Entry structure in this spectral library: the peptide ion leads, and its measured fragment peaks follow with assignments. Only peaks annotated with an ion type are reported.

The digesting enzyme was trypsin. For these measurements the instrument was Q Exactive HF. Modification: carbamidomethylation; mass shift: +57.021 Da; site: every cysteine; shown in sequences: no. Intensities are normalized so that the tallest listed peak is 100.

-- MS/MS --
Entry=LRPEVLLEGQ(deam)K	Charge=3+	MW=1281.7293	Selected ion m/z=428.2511
147.11 = 20% <y(1)>
175.12 = 38% <b(3)-H2O^2>
199.18 = 71% <internal LL-CO>
227.17 = 6% <internal LL>
253.16 = 5% <b(2)-NH3>
333.17 = 26% <y(3)>
444.21 = 12% <y(4)-H2O>
462.22 = 38% <y(4)>
496.29 = 81% <b(4)>
567.36 = 6% <a(5)>
575.30 = 72% <y(5)>
595.35 = 100% <b(5)>
688.39 = 11% <y(6)>
708.44 = 45% <b(6)>
ID confidence: 98%

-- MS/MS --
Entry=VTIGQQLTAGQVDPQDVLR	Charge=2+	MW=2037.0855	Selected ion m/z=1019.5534
175.12 = 22% <y(1)>
201.12 = 3% <b(2)>
288.20 = 7% <y(2)>
314.15 = 5% <internal GQQ>
387.27 = 7% <y(3)>
627.34 = 6% <b(6)>
727.41 = 100% <y(6)>
842.44 = 22% <y(7)>
941.50 = 8% <y(8)>
1126.58 = 53% <y(10)>
1197.62 = 32% <y(11)>
1298.67 = 44% <y(12)>
1411.76 = 25% <y(13)>
1539.81 = 6% <y(14)>
ID confidence: 99%

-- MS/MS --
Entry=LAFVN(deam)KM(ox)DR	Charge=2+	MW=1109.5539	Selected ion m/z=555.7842
157.13 = 29% <a(2)>
175.12 = 100% <y(1)>
185.13 = 39% <b(2)>
332.19 = 37% <b(3)>
463.72 = 16% <y(7)^2>
565.27 = 8% <y(4)>
616.30 = 17% <y(5)-CH4SO>
680.30 = 83% <y(5)>
779.37 = 19% <y(6)>
926.43 = 15% <y(7)>
ID confidence: 98%